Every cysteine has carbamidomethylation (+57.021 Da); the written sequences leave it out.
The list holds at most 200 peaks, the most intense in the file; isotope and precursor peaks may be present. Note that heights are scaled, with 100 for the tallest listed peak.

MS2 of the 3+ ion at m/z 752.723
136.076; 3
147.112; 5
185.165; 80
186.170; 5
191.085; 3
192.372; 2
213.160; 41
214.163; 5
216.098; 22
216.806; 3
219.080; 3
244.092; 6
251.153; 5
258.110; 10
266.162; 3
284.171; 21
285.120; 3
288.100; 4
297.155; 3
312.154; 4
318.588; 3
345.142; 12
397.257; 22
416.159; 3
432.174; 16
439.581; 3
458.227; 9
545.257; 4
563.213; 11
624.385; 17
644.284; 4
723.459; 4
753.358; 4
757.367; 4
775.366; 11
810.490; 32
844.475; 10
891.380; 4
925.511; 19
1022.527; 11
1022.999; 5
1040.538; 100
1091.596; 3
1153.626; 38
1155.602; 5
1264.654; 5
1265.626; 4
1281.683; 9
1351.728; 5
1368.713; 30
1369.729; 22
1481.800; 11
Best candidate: LVMSSQEISQLN[Deamidated]DSVNILHK (confidence 0.99)
Formula: C96H162N26O34S; Explained intensity: 82%; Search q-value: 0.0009; Protein's organism: Trichoplusia ni
Explained peaks:
* 147.11 = y1+
* 284.17 = y2+
* 397.26 = y3+
* 624.39 = y5+
* 723.46 = y6+
* 810.49 = y7+
* 925.51 = y8+
* 1040.54 = y9+
* 1153.63 = y10+
* 1281.68 = y11+
* 1368.71 = y12+
* 1481.80 = y13+
* 213.16 = b2+
* 775.37 = b7+
* 266.16 = y2-H2O+
* 1022.53 = y9-H2O+
* 1264.65 = y11-NH3+
* 185.17 = a2+
* 191.09 = MS-CO internal
* 216.10 = SQ internal
* 219.08 = MS internal
* 251.15 = LH internal
* 258.11 = QE internal
* 345.14 = SQE internal
* 432.17 = SSQE internal
* 458.23 = SQEI internal
* 186.17 = a2+ M+1
* 214.16 = b2+ M+1

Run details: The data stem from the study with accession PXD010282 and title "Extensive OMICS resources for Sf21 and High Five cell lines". The study's record names Spodoptera frugiperda and Trichoplusia ni. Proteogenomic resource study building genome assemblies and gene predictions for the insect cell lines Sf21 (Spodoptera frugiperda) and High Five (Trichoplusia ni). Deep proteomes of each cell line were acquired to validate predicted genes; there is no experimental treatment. Sample conditions: strain: High Five; material: cells; extract: tryptic peptides, high pH reversed-phase prefractionated; method: MaxQuant Andromeda peak list, HCD FTMS. Peptides were generated by digestion with trypsin. Processing: isotope clusters collapsed and converted to charge 1; other peaks left as measured.